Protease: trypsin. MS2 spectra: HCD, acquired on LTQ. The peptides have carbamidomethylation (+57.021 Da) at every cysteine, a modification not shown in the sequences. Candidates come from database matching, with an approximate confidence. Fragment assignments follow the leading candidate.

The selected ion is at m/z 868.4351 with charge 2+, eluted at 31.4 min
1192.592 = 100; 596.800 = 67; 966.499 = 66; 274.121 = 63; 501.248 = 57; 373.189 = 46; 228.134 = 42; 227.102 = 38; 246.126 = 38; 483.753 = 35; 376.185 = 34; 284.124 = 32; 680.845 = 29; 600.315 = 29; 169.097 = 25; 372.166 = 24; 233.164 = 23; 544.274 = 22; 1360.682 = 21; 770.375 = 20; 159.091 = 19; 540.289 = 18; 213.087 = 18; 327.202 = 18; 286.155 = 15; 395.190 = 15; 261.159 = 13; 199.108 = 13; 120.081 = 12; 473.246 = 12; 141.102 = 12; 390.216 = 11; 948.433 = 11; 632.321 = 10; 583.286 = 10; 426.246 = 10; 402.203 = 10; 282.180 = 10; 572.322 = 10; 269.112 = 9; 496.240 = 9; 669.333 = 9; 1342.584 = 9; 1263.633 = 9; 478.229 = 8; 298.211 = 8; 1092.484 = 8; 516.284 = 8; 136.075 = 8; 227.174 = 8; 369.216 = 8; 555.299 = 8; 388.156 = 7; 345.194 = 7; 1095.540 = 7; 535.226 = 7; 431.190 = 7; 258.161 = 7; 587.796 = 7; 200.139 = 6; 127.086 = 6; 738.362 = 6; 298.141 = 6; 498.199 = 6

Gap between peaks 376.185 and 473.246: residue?
The gap equals 97.061 and corresponds to proline (P), which has a residue mass of 97.053.

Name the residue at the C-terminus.
Arginine, i.e. R.

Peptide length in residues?
It has 17 residues.

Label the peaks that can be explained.
mz,ion
426.25,y4
540.29,y6
669.33,y7
483.75,y10^2+
1095.54,y11
1192.59,y12
596.80,y12^2+
1263.63,y13
632.32,y13^2+
1360.68,y14
680.85,y14^2+
738.36,y15^2+
261.16,b2
376.19,b3
473.25,b4
544.27,b5
770.38,b7
966.50,b9
587.80,y12-H2O^2+
233.16,a2
516.28,a5
141.10,internal PA-CO
169.10,internal PA
199.11,internal PE-CO
213.09,internal DP
227.10,internal PE
284.12,internal DPA
298.14,internal APE
395.19,internal PAPE
431.19,internal FDPA
120.08,imm. F

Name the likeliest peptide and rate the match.
IFDPAPEPVTEGGPPGR (high, 99%)

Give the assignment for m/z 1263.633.
Ion: y13. m/z: 1263.633. Corresponds to the last 13 residues (APEPVTEGGPPGR), charge 1+.

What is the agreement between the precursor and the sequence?
The calculated m/z comes out at 868.4361, for an error of -1.2 ppm.